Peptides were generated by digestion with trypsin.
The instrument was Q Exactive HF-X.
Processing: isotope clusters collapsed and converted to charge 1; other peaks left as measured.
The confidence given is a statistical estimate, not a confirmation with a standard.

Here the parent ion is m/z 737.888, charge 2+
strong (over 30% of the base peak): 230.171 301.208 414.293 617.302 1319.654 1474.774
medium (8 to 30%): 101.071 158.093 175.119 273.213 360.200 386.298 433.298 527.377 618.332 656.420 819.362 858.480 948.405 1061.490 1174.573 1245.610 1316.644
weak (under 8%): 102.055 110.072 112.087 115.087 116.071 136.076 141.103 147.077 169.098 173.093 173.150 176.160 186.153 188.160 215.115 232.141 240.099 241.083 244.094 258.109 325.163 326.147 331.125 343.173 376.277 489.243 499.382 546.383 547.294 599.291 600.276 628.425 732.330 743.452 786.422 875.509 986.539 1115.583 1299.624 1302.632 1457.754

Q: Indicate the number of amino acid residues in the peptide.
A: Peptide length = 11 residues.

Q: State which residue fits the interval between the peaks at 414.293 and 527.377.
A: The gap comes to 113.084. The residue that fits is leucine or isoleucine (L/I), residue mass 113.084.

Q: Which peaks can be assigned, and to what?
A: y(1) at 175.119, y(2) at 232.141, y(3) at 360.200, y(4) at 489.243, y(5) at 617.302, y(6) at 732.330, y(7) at 819.362, y(8) at 948.405, y(9) at 1061.490, y(10) at 1174.573, b(1) at 301.208, b(2) at 414.293, b(3) at 527.377, b(4) at 656.420, b(5) at 743.452, b(6) at 858.480, b(7) at 986.539, b(8) at 1115.583, y(1)-NH3 at 158.093, y(2)-NH3 at 215.115, y(3)-NH3 at 343.173, y(5)-H2O at 599.291, y(5)-NH3 at 600.276, a(1) at 273.213, a(2) at 386.298, a(3) at 499.382, a(4) at 628.425, precursor at 1474.774, internal QE-H2O at 240.099, internal DQ at 244.094, internal QE at 258.109, internal SDQ at 331.125, immonium Q at 101.071, immonium E at 102.055, immonium R-NH3 at 112.087, cleaved tag at 230.171

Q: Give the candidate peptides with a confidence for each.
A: [+229.1629]-AIIESDQEQGR
ID confidence: 99%

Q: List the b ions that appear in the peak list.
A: b1, b2, b3, b4, b5, b6, b7 and b8.

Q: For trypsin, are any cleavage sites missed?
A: None.